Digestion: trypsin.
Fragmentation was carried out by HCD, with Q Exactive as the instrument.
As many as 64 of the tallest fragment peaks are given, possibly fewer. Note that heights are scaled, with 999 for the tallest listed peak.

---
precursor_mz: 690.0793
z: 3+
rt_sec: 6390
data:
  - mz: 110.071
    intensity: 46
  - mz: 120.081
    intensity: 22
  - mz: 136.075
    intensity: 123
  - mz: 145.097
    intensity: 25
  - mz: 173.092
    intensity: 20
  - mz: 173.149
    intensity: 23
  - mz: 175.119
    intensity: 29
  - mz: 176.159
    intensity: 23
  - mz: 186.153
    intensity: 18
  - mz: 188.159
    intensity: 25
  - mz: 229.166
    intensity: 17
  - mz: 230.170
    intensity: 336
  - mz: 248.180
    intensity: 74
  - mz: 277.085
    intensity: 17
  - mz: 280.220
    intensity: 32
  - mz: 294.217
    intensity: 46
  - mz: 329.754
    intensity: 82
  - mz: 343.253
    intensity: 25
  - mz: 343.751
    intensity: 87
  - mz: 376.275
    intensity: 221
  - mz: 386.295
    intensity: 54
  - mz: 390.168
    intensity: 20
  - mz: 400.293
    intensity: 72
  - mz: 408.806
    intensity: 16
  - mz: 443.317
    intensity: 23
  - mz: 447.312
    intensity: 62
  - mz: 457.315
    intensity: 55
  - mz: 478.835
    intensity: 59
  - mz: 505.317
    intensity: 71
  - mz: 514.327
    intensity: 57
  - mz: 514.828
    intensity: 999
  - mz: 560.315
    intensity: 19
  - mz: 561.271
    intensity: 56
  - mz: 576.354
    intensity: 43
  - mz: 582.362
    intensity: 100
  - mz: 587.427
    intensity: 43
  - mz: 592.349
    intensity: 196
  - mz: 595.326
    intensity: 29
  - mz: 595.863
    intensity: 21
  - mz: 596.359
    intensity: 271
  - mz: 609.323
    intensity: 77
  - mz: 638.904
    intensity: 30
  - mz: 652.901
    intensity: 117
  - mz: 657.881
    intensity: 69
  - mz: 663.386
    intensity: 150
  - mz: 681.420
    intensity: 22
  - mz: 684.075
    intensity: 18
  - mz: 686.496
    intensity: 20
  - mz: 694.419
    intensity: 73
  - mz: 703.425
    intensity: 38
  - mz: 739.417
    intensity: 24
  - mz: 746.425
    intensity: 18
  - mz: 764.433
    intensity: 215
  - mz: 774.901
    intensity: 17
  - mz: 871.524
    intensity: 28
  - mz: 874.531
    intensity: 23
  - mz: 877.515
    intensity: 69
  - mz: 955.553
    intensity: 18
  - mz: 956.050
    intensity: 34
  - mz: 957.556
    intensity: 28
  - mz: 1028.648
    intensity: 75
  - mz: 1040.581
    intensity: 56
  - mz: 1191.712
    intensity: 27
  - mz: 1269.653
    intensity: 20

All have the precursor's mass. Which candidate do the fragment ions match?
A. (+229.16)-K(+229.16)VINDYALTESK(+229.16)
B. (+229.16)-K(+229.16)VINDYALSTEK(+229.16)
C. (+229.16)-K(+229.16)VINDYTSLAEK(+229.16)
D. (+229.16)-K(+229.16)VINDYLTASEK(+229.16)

Answer: D
Matched fragment ions of the b and y series: 15 for A, 15 for B, 16 for C and 20 for D.

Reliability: 99%
Peak labels: 376.275 (y1), 505.317 (y2), 592.349 (y3), 663.386 (y4), 764.433 (y5), 877.515 (y6), 1040.581 (y7), 1269.653 (y9), 587.427 (b1), 294.217 (b1^2), 686.496 (b2), 343.751 (b2^2), 400.293 (b3^2), 457.315 (b4^2), 1028.648 (b5), 514.828 (b5^2), 1191.712 (b6), 596.359 (b6^2), 652.901 (b7^2), 703.425 (b8^2), 746.425 (y5-H2O), 694.419 (b8-H2O^2), 684.075 (prec-H2O^3), 145.097 (int TA-CO), 173.092 (int TA), 136.075 (imm. Y), 230.170 (cleaved tag)